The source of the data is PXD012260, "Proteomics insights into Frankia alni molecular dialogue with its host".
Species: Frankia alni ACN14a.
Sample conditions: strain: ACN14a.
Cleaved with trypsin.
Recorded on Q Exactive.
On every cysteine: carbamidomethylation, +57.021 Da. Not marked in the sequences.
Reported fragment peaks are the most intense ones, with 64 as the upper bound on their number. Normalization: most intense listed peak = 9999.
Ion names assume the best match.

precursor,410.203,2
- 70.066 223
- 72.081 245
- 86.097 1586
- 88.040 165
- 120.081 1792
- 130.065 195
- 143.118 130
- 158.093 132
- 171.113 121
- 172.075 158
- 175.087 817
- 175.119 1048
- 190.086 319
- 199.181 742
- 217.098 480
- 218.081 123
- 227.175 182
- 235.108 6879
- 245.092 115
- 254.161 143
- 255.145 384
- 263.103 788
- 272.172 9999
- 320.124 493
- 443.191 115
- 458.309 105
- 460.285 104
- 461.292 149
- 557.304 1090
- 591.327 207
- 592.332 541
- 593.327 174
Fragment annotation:
175.119 y1
272.172 y2
557.304 y5
263.103 b2
320.124 b3
158.093 y1-NH3
254.161 y2-H2O
255.145 y2-NH3
245.092 b2-H2O
88.040 a1
235.108 a2
143.118 internal-GL-CO
171.113 internal-GL
70.066 imm P
86.097 imm L/I
120.081 imm F
Best match: DFGLDPR - confident, 98%
Chemical formula: C36H54N10O12 | Calculated mass: 818.3923 Da | Matched intensity: 84% | Backbone bonds with an ion: 4 of 6 | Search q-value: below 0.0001 | From protein: Amidohydrolase-related domain-containing protein (FRAAL3237, Q0RKS4) | Residues: 69-75 | Species: Frankia alni | Measured neutral mass: 818.391 Da | Order not fixed by the main ion series: D1-F2, L4-D5